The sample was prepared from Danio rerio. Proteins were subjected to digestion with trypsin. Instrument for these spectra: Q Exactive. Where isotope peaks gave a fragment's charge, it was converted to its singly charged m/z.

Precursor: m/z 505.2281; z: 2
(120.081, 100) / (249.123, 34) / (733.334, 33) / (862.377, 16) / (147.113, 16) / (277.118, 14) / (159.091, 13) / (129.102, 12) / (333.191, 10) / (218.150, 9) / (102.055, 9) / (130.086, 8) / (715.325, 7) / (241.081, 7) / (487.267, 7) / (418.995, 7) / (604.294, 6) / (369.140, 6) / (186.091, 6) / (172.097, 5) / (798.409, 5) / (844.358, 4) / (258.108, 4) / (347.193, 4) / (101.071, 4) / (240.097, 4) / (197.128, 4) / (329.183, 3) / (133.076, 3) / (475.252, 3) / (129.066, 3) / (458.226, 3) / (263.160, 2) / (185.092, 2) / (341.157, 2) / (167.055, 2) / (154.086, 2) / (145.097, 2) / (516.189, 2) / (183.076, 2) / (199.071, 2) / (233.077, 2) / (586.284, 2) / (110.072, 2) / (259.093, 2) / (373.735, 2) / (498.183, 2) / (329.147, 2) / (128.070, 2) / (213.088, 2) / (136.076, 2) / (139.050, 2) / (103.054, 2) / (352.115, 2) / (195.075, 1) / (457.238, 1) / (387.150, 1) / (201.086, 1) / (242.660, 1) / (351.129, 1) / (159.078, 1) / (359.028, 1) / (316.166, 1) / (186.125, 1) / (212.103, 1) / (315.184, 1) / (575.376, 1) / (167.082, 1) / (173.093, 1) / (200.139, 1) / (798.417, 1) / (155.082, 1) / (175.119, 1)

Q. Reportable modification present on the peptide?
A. No, none to report.

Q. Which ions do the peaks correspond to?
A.
* 101.071 = imm Q
* 102.055 = imm E
* 120.081 = imm F
* 129.102 = y1-H2O
* 130.086 = y1-NH3
* 147.113 = y1
* 173.093 = internal EA-CO
* 183.076 = internal EA-H2O
* 200.139 = y2-H2O
* 201.086 = internal EA
* 218.150 = y2
* 240.097 = internal EQ-H2O
* 241.081 = internal EE-H2O
* 249.123 = a2
* 258.108 = internal EQ
* 259.093 = internal EE
* 277.118 = b2
* 329.147 = internal QEA
* 329.183 = y3-H2O
* 347.193 = y3
* 369.140 = internal EEQ-H2O
* 387.150 = internal EEQ
* 457.238 = y4-H2O
* 458.226 = y4-NH3
* 475.252 = y4
* 516.189 = internal EEEQ
* 586.284 = y5-H2O
* 604.294 = y5
* 715.325 = y6-H2O
* 733.334 = y6
* 862.377 = y7

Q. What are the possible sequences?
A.
- FEEEQEAK	99%